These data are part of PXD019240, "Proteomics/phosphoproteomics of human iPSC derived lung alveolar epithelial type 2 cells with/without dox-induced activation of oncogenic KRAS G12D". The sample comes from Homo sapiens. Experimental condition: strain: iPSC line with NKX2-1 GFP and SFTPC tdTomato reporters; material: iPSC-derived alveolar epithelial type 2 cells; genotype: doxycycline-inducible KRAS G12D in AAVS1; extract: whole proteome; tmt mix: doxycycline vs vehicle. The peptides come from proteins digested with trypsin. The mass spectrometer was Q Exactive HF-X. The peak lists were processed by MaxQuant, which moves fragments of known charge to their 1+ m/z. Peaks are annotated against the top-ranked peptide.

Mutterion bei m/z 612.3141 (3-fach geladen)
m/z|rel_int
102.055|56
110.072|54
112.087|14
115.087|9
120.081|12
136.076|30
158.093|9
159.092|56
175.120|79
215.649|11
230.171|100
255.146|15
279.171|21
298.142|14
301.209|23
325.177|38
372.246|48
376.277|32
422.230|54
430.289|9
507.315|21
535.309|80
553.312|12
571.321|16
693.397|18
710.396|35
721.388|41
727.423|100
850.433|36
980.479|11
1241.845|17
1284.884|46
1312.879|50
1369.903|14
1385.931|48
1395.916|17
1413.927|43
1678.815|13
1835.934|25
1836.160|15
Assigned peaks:
ion	m/z
y(1) +R	175.120
y(3) +VR	430.289
y(3)²⁺	215.649
y(6) +PAE	727.423
b(1) +[TMT6plex]-A	301.209
b(2) +A	372.246
b(3) +Y	535.309
b(4) +W	721.388
b(5) +E	850.433
y(1)-NH3	158.093
y(6)-NH3	710.396
a(3)	507.315
a(4)	693.397
int(EPA)	298.142
int(PAEVR)	553.312
Imm-E	102.055
Imm-R-NH3	112.087
Imm-Y	136.076
Imm-W	159.092
cleaved tag	230.171
Plausible peptides:
1. [TMT6plex]-AAYWEEEPAEVRR [99%]
Molecular formula: C79[13C]4H124N21[15N]O25
Precursor error: -0.4 ppm
Share of listed intensity explained: 59%
Cleavages seen: 8 of 12
Source protein: SEC23-interacting protein (SEC23IP, Q9Y6Y8)
Position in protein: 330-342
Taxon: Homo sapiens
Observed mass: 1833.920 Da
Order taken from the database: P8-E10, V11-R12